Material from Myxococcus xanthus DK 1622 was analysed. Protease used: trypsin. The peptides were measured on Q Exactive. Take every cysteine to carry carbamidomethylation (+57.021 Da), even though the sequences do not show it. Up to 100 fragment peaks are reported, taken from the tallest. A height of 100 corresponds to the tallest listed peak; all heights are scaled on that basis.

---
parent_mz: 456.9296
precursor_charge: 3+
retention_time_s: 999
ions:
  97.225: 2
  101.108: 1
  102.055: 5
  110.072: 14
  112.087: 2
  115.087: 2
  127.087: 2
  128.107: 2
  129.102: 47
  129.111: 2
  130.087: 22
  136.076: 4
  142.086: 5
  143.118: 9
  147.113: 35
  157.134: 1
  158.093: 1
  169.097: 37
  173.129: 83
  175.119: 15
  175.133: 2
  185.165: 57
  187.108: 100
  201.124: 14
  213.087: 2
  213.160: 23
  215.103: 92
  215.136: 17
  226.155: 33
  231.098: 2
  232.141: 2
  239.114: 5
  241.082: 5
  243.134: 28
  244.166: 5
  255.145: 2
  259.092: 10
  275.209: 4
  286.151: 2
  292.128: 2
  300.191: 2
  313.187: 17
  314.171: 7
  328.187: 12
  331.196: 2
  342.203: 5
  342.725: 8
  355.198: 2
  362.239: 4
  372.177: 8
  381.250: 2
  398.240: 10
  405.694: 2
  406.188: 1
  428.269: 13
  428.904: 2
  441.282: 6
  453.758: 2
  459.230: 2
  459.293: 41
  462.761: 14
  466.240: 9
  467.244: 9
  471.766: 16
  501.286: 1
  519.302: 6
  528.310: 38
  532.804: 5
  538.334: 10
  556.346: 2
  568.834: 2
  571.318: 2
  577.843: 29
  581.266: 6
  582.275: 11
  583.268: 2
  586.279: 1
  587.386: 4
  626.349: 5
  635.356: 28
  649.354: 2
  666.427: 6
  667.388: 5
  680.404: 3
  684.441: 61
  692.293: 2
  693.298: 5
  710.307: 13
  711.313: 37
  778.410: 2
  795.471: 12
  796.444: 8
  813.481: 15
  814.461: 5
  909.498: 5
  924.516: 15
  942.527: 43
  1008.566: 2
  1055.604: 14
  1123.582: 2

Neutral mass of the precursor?
Evaluating 3 × (m/z − 1.00728) gives 1367.767 Da.

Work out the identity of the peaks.
147.113 = y1 +K, 275.209 = y2 +K, 362.239 = y3 +S, 459.293 = y4 +P, 587.386 = y5 +K, 684.441 = y6 +P, 342.725 = y6 2+, 813.481 = y7 +E, 942.527 = y8 +E, 471.766 = y8 2+, 1055.604 = y9 +I, 528.310 = y9 2+, 577.843 = y10 2+ +V, 635.356 = y11 2+ +D, 215.103 = b2 +VD, 314.171 = b3 +V, 129.102 = y1-H2O, 130.087 = y1-NH3, 441.282 = y4-H2O, 666.427 = y6-H2O, 795.471 = y7-H2O, 398.240 = y7-H2O 2+, 924.516 = y8-H2O, 462.761 = y8-H2O 2+, 519.302 = y9-H2O 2+, 568.834 = y10-H2O 2+, 626.349 = y11-H2O 2+, 187.108 = a2, 185.165 = int. VI-CO, 213.160 = int. VI, 226.155 = int. PK, 231.098 = int. EE-CO, 241.082 = int. EE-H2O, 243.134 = int. IE, 259.092 = int. EE, 313.187 = int. KPS, 328.187 = int. DVI, 342.203 = int. VIE, 355.198 = int. EPK, 372.177 = int. IEE, 538.334 = int. PKPSK, 101.108 = immonium K, 102.055 = immonium E

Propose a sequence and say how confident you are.
1) VDVIEEPKPSKK, probability 99%

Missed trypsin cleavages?
After K11; 1 in total.

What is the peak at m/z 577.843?
The peak at m/z 577.843 belongs to y10 2+, i.e. the last 10 residues (VIEEPKPSKK), charge 2+.

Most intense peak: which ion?
m/z 187.108 is identified as a2, representing the first 2 residues (VD), charge 1+, minus CO.

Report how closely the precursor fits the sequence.
The deviation from the calculated m/z of 456.9293 is +0.7 ppm.